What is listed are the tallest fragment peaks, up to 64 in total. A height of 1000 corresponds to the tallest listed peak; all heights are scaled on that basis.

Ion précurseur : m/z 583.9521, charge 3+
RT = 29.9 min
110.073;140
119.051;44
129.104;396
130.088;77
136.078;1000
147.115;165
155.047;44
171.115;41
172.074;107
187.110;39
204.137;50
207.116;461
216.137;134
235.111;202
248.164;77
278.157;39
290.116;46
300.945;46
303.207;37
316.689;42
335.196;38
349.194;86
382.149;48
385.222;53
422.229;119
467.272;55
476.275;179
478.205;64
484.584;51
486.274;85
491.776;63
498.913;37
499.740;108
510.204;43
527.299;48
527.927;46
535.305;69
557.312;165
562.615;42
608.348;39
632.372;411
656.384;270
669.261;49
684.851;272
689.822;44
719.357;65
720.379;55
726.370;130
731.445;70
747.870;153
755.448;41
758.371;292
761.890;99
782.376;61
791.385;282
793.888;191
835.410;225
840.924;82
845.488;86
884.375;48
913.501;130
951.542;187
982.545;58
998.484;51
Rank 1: YAM[+15.9949]GEEAHNVPISSTK
Certainty: almost certain, 99%
Modifications: oxidation on M3
Theoretical neutral mass: 1748.8039 Da
Precursor error: +17.4 ppm
Share of listed intensity explained: 57%
Bond coverage: 12 of 15
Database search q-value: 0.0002
Protein's organism: Carnobacterium divergens
Neutral mass: 1748.834 Da
Residues whose order the peaks leave open: G4-E6, P11-I12
Labelled peaks: 147.115 y(1), 248.164 y(2), 335.196 y(3), 422.229 y(4), 632.372 y(6), 316.689 y(6)^2, 731.445 y(7), 845.488 y(8), 982.545 y(9), 491.776 y(9)^2, 527.299 y(10)^2, 684.851 y(13)^2, 758.371 y(14)^2, 793.888 y(15)^2, 235.111 b(2), 382.149 b(3), 510.204 b(9)^2, 129.104 y(1)-H2O, 130.088 y(1)-NH3, 726.370 y(14)-CH4SO^2, 761.890 y(15)-CH4SO^2, 207.116 a(2), 562.615 p-CH4SO^3, 110.073 H immonium, 136.078 Y immonium

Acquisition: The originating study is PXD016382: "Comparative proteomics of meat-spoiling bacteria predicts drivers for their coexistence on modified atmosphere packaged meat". Recorded for this sample: material: bacterial cells; medium: meat simulation medium; time: exponential growth phase. The digestion used trypsin. Instrument: Q Exactive HF-X, HCD.